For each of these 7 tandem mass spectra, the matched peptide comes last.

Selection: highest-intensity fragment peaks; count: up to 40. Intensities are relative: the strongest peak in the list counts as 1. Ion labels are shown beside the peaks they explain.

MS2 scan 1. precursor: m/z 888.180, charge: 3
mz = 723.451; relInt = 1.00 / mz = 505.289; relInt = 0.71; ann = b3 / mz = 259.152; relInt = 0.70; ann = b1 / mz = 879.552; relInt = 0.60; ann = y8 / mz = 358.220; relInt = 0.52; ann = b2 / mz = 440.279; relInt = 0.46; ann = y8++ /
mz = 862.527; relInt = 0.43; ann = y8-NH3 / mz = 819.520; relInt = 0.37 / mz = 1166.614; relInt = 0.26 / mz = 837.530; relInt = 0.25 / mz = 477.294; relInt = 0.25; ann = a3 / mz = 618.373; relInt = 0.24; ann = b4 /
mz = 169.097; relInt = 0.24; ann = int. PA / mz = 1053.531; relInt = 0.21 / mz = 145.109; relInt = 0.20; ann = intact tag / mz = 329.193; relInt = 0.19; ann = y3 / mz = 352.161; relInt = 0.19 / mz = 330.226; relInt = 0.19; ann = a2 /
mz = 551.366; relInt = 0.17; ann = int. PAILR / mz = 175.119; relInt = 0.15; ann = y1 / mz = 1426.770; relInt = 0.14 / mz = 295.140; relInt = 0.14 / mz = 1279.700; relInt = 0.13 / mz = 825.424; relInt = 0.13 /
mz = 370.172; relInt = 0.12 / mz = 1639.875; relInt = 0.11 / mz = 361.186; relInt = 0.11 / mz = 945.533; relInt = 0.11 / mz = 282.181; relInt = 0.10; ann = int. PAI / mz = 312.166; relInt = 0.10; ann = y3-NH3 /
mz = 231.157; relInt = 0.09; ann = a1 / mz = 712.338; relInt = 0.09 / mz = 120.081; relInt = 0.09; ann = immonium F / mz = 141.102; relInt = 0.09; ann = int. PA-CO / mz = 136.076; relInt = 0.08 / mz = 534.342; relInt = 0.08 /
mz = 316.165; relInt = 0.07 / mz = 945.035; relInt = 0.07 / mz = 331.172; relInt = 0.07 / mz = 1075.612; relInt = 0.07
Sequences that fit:
1. (itraq4)-NVFIIGATNRPDIIDPAILRPGR [0.90]
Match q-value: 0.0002

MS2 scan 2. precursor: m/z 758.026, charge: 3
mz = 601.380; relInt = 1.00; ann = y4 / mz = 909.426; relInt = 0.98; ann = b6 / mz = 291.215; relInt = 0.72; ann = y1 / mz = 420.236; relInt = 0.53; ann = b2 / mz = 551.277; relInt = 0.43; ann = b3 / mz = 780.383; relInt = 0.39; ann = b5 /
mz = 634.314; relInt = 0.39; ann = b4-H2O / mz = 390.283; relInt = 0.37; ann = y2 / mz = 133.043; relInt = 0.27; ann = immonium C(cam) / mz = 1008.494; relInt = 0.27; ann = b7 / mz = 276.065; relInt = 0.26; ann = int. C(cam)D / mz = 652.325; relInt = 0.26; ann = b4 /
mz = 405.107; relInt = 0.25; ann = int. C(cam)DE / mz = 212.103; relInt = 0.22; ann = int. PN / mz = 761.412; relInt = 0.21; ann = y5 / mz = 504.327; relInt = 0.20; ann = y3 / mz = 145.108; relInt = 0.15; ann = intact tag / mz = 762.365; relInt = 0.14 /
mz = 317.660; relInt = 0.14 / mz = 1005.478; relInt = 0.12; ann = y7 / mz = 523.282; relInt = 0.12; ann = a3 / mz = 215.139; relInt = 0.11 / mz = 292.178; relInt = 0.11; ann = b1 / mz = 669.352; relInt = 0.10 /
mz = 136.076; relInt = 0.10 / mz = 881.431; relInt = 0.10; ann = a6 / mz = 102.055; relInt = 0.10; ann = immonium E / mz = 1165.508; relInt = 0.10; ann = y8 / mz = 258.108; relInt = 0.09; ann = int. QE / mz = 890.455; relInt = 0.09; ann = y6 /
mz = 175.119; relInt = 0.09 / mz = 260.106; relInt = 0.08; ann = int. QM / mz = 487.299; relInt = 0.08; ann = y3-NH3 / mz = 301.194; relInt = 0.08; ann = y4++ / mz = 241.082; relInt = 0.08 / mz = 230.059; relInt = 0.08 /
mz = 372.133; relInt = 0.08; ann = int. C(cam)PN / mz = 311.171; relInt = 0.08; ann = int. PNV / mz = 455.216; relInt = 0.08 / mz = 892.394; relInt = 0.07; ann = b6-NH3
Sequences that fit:
1. (itraq4)-FQMTQEVVC(cam)DEC(cam)PNVK(itraq4) [0.99]
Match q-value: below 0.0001

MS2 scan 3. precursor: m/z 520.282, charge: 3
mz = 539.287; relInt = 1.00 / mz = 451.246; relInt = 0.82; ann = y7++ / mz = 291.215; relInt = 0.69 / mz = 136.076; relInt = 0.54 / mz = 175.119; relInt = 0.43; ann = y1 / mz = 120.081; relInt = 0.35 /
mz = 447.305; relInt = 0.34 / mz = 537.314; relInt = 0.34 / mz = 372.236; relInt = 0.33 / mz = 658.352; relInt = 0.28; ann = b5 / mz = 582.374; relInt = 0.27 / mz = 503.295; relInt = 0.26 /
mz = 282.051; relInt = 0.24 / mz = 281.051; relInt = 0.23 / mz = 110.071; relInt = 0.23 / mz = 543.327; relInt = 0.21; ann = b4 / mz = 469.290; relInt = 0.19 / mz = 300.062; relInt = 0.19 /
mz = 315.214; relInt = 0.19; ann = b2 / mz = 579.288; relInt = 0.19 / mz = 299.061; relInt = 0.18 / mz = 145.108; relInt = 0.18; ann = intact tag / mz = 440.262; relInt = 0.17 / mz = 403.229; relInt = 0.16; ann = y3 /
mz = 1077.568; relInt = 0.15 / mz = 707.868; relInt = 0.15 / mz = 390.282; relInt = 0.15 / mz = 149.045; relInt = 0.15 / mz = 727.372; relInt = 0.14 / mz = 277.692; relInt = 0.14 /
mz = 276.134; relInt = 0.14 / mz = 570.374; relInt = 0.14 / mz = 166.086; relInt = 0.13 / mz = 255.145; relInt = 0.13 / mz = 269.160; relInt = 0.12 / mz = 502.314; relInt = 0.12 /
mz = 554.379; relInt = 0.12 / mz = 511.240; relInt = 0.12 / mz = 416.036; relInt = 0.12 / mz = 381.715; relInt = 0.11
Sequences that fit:
1. (itraq4)-GLLDDLRNDLDR [0.90]
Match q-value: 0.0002

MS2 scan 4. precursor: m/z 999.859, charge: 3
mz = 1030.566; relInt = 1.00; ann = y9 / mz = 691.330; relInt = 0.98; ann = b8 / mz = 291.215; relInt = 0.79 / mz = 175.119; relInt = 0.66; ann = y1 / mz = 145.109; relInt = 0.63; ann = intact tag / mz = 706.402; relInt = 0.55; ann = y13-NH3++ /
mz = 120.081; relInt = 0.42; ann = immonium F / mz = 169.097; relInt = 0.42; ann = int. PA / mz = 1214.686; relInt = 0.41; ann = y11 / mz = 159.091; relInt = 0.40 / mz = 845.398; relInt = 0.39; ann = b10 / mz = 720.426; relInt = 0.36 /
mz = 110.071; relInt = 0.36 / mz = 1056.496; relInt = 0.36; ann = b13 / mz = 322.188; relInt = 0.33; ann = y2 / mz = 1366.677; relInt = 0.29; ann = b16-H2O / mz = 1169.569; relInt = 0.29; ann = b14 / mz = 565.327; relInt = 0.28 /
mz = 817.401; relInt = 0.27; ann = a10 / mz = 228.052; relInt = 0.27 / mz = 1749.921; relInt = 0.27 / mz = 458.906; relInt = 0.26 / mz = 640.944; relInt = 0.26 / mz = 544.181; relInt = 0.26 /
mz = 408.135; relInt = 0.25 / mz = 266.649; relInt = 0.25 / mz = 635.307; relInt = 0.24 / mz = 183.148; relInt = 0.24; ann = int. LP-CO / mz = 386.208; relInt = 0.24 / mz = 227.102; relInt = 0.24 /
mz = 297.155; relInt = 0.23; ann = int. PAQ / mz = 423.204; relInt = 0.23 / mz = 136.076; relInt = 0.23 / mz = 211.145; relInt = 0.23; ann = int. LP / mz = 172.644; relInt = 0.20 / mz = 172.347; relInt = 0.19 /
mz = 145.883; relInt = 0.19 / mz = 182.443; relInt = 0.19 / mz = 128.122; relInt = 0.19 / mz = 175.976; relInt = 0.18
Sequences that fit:
1. (itraq4)-GGGGFGGGPGPGGLQSGQTIALPAQGLIEFR [0.90]
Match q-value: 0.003

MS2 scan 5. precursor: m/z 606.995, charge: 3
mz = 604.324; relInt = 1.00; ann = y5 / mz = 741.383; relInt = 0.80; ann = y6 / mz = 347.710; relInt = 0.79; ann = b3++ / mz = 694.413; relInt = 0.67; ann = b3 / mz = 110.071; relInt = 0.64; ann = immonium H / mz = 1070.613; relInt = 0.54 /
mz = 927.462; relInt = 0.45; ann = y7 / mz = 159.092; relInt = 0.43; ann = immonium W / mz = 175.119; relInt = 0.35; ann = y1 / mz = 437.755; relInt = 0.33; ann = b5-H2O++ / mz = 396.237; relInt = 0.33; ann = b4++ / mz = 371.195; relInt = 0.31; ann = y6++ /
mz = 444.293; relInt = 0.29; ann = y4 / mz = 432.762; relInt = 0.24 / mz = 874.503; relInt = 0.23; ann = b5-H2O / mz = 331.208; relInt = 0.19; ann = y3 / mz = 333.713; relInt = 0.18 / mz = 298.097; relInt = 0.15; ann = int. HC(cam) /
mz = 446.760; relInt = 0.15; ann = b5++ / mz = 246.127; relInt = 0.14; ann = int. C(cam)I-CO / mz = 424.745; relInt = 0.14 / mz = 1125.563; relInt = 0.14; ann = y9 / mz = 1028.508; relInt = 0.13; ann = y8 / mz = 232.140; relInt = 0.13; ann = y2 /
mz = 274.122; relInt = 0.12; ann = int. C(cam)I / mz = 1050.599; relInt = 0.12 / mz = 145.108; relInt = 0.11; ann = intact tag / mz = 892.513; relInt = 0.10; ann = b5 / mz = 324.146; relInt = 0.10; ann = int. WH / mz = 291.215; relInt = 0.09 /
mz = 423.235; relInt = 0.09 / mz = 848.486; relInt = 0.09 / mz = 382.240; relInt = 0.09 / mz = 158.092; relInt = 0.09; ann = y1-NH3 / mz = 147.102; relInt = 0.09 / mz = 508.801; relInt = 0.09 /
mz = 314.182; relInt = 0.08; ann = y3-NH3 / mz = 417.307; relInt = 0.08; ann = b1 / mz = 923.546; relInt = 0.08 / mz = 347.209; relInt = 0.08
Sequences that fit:
1. (itraq4)-K(itraq4)YNPTWHC(cam)IVGR [0.99]
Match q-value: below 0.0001

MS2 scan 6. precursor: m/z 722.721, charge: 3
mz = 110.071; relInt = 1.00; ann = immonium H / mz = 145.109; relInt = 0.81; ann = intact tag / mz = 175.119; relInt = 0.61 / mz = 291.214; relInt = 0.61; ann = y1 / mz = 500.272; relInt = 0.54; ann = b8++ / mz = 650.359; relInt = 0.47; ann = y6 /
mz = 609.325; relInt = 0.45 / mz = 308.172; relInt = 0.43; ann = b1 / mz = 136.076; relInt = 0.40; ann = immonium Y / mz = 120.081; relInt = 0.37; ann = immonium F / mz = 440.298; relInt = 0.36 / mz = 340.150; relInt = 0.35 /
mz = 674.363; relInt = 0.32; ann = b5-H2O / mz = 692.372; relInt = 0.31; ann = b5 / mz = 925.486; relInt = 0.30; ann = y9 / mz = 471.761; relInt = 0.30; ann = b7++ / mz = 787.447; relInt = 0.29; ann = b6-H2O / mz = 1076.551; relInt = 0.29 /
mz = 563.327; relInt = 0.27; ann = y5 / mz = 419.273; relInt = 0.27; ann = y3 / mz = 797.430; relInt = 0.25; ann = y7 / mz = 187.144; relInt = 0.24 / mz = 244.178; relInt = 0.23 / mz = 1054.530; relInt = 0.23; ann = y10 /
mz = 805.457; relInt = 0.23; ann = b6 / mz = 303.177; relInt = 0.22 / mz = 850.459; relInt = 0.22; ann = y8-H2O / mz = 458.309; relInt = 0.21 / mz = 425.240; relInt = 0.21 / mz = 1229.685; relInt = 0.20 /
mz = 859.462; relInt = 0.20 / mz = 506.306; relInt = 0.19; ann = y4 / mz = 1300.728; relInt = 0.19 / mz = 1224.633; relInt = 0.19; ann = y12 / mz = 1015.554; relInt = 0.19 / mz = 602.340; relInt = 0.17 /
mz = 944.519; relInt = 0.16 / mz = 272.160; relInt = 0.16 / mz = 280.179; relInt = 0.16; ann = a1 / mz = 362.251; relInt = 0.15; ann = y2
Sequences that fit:
1. (itraq4)-YPSLSLHGIEGAFSGSGAK(itraq4) [0.99]
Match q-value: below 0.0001

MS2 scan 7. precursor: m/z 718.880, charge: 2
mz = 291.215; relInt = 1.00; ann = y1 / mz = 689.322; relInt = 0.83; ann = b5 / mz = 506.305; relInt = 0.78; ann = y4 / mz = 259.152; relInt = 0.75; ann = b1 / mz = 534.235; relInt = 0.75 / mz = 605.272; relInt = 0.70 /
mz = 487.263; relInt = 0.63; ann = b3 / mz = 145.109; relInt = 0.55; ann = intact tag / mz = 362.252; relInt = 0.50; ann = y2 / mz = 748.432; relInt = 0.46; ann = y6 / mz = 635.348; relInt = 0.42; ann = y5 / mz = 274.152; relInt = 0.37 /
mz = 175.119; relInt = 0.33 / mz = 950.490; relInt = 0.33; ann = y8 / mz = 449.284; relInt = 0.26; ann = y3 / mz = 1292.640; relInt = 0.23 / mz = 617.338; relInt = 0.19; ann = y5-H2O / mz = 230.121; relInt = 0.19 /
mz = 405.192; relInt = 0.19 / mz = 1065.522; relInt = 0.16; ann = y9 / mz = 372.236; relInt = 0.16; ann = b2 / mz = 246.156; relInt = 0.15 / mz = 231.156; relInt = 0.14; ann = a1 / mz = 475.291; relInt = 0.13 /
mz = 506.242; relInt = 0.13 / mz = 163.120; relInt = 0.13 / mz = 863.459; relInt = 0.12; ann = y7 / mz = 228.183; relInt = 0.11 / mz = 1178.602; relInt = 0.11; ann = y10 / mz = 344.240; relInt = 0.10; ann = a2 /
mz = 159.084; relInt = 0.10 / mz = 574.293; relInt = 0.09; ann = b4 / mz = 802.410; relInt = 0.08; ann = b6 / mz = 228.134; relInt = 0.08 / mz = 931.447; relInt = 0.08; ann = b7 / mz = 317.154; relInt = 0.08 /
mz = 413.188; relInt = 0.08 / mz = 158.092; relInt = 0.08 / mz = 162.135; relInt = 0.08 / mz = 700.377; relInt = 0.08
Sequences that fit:
1. (itraq4)-NLDSDIEGSAK(itraq4) [0.99]
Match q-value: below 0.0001

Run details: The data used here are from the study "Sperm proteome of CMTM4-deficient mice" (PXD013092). Organism of origin: Mus musculus. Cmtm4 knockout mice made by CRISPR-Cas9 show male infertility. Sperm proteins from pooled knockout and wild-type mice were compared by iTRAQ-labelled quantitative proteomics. Protein cleavage by trypsin. Spectrometer: Q Exactive.